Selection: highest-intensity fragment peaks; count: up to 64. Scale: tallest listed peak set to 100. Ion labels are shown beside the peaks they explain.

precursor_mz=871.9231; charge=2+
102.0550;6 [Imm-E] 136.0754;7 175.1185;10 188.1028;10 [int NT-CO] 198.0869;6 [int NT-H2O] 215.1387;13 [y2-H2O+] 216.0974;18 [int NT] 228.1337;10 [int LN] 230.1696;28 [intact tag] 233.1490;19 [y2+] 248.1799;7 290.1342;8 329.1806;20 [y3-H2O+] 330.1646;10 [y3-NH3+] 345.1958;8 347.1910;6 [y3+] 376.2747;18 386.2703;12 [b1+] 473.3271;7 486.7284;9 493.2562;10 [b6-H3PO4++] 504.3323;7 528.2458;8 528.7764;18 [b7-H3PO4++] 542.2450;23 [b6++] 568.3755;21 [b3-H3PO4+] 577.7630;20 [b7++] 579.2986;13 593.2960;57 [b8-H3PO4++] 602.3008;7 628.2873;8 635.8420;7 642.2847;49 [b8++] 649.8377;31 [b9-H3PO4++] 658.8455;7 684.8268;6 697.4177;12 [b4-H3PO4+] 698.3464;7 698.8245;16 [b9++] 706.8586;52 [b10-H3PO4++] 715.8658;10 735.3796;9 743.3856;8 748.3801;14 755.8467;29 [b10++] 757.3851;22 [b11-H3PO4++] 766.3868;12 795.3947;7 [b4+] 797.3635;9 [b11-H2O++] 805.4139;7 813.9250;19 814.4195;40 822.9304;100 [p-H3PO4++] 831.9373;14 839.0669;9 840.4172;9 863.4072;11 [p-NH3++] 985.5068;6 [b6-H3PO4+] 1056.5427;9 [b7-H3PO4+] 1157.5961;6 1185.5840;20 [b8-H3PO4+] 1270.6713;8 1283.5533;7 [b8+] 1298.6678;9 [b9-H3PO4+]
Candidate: [+229.1629]-RLS[+79.9663]EC[+57.0215]QAELNTL
Confidence: 99%
Modified residues: a TMT 6/10/11-plex tag on the N-terminus, phosphorylation on S3 and carbamidomethylation on C5
Molecular formula: C66[13C]4H121N19[15N]O27PS
Calculated monoisotopic mass: 1741.8273 Da
Precursor mass error: +2.5 ppm
Share of listed intensity explained: 69%
Cleavages seen: 7 of 11
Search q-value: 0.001
Precursor neutral mass: 1741.832 Da
Residues whose order the peaks leave open: L2-E4, C5-Q6, T11-L12

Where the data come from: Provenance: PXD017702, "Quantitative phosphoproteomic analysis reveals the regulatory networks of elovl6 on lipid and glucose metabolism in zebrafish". Sampled organism(s): Danio rerio. Experimental condition: material: liver; extract: IMAC phosphopeptide enrichment; tmt mix: wild type and elovl6 knockout livers. The protease here was trypsin. MS/MS on Q Exactive Plus, fragmentation by HCD.